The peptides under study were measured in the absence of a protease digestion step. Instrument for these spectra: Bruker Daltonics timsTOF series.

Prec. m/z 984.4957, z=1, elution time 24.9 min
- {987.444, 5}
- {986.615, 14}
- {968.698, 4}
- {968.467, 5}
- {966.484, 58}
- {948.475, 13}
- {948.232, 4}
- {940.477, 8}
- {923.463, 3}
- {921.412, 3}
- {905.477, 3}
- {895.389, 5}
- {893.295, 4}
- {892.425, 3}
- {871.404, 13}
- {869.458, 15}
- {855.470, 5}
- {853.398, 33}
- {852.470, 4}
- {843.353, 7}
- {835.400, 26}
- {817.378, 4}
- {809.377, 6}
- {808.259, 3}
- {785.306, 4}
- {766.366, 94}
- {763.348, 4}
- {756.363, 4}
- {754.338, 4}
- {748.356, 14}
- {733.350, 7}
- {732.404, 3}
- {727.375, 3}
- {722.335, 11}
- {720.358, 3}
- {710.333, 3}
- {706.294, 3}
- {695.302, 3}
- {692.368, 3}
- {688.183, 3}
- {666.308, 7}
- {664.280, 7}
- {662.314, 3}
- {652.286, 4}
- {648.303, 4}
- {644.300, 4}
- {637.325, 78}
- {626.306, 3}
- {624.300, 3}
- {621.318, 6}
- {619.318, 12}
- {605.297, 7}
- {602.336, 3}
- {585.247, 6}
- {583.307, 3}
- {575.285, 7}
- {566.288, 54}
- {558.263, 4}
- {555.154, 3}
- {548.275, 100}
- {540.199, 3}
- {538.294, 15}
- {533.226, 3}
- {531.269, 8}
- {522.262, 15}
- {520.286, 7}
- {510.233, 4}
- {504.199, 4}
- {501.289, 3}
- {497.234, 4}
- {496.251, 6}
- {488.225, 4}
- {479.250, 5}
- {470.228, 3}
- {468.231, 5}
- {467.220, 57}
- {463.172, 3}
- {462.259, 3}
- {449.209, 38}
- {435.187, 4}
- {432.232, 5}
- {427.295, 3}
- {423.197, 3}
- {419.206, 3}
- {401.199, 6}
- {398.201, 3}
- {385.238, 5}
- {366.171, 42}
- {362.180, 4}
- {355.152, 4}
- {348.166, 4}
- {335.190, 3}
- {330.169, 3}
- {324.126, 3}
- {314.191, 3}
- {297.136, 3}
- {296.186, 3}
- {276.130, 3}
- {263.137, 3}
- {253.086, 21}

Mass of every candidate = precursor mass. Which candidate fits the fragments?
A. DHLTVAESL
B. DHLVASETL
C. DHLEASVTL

Option: A; peptide: DHLTVAESL. Totals of matched b and y ions: 12 for A, 8 for B and 6 for C.

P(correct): 0.99
Assigned peaks:
348.17: y3
419.21: y4
619.32: y6
732.40: y7
869.46: y8
253.09: b2
366.17: b3
467.22: b4
566.29: b5
637.33: b6
766.37: b7
853.40: b8
401.20: y4-H2O
449.21: b4-H2O
548.28: b5-H2O
748.36: b7-H2O
835.40: b8-H2O
538.29: a5
966.48: precursor-H2O
385.24: internal LTVA
468.23: b4 isotope